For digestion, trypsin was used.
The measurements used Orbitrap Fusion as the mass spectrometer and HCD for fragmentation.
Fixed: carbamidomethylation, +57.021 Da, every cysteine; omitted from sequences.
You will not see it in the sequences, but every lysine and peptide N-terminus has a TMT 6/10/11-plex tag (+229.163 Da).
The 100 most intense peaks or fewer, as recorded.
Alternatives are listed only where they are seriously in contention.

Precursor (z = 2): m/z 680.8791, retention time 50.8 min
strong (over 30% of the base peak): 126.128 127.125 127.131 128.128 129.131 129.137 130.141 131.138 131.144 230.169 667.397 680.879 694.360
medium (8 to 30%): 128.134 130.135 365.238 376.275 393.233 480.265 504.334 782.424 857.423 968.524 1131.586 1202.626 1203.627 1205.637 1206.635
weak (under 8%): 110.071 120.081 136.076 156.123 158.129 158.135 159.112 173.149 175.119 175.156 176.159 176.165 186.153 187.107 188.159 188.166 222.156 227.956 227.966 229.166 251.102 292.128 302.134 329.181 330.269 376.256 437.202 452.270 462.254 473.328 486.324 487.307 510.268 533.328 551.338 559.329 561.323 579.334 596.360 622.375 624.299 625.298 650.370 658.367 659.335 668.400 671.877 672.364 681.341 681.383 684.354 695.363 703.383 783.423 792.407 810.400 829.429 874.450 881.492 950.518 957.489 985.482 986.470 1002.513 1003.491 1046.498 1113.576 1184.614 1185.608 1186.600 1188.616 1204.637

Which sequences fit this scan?
YSVDYQK [confident]

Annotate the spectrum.
126.13 is reporter ion; 127.13 is reporter ion; 127.13 is reporter ion; 128.13 is reporter ion; 128.13 is reporter ion; 129.13 is reporter ion; 129.14 is reporter ion; 130.14 is reporter ion; 130.14 is reporter ion; 131.14 is reporter ion; 131.14 is reporter ion; 136.08 is Imm-Y; 159.11 is SV-CO internal; 187.11 is SV internal; 230.17 is tag ion; 292.13 is YQ internal; 302.13 is SVD internal; 365.24 is a(1); 376.28 is y(1); 393.23 is b(1); 452.27 is a(2); 462.25 is b(2)-H2O; 480.27 is b(2); 486.32 is y(2)-H2O; 487.31 is y(2)-NH3; 504.33 is y(2); 551.34 is a(3); 561.32 is b(3)-H2O; 579.33 is b(3); 650.37 is y(3)-NH3; 667.40 is y(3); 668.40 is y(3) isotope; 671.88 is precursor-H2O^2+; 672.36 is precursor-NH3^2+; 680.88 is precursor^2+; 681.38 is precursor^2+ isotope; 694.36 is b(4); 695.36 is b(4) isotope; 782.42 is y(4); 783.42 is y(4) isotope; 829.43 is a(5); 857.42 is b(5); 881.49 is y(5); 950.52 is y(6)-H2O; 957.49 is a(6); 968.52 is y(6); 985.48 is b(6)

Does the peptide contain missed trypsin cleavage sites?
Zero.

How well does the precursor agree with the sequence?
From the calculated m/z, 680.8793, an error of -0.3 ppm follows.